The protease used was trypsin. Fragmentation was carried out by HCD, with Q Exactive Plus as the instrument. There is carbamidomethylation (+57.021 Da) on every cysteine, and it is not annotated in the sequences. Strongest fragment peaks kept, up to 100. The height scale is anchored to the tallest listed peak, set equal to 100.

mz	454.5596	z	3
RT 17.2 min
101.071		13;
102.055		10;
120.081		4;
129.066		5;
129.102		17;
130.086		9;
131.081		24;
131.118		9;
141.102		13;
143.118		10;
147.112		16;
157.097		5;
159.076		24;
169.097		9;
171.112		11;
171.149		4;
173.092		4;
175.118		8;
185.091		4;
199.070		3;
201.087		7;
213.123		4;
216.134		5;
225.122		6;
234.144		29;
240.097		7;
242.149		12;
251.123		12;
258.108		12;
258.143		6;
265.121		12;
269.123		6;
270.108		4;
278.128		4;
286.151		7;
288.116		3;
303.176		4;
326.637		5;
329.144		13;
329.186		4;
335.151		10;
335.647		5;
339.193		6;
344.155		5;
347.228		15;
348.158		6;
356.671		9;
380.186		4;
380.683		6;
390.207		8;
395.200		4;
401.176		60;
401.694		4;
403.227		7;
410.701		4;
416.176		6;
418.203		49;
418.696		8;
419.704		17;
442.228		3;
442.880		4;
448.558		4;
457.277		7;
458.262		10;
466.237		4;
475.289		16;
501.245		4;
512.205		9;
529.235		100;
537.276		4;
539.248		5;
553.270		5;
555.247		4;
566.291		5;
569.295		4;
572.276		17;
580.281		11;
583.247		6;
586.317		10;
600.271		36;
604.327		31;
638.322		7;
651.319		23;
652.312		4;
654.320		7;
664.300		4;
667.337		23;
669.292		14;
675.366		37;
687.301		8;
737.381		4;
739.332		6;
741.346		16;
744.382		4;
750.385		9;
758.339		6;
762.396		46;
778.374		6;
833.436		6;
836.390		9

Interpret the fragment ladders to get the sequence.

The precursor's neutral mass is 1360.657 Da, given m/z 454.5596 and charge 3+.

y ions, from the C-terminus, starting at water plus a proton (19.018):
y1 147.112: +128.094 = K
y2 234.144: +87.032 = S
y3 347.228: +113.084 = L/I
y4 475.289: +128.061 = Q
y5 604.327: +129.038 = E
y6 675.366: +71.039 = A
y7 762.396: +87.030 = S
y8 833.436: +71.040 = A
Intact peptide (MH+) less the final y ion: 528.23 = an open gap

b series, N-terminal residue first, counted from a proton (1.007):
b2 286.151: +285.144 = a gap that may be E + R, or V + W (this step gives no order)
b3 401.176: +115.025 = D
b4 529.235: +128.059 = Q
b5 600.271: +71.036 = A
b6 687.301: +87.030 = S
b7 758.339: +71.038 = A

Together the steps give {285.144}DQASAEQLSK, with each open stretch written as its mass. Leu and Ile weigh the same, so both are written L.

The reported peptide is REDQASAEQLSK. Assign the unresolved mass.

RE weighs 285.144, for the gap of 285.144.
Its calculated mass is 1360.658 Da, and the precursor gives 1360.657.

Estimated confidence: confident
Assigned peaks:
101.071 → immonium Q
102.055 → immonium E
129.102 → y1-H2O
130.086 → y1-NH3
131.081 → int(AS-CO)
147.112 → y1
159.076 → int(AS)
173.092 → int(AE-CO)
201.087 → int(AE)
216.134 → y2-H2O
234.144 → y2
240.097 → int(EQ-H2O)
242.149 → int(QL)
258.108 → int(EQ)
265.121 → b4 2+
269.123 → b2-NH3
270.108 → int(SAE-H2O)
286.151 → b2
288.116 → int(SAE)
329.144 → int(AEQ)
335.151 → b6-H2O 2+
344.155 → b6 2+
347.228 → y3
401.176 → b3
416.176 → int(SAEQ)
442.228 → int(AEQL)
448.558 → precursor-H2O 3+
457.277 → y4-H2O
458.262 → y4-NH3
475.289 → y4
512.205 → b4-NH3
529.235 → b4
572.276 → a5
583.247 → b5-NH3
586.317 → y5-H2O
600.271 → b5
604.327 → y5
669.292 → b6-H2O
675.366 → y6
687.301 → b6
744.382 → y7-H2O
758.339 → b7
762.396 → y7
833.436 → y8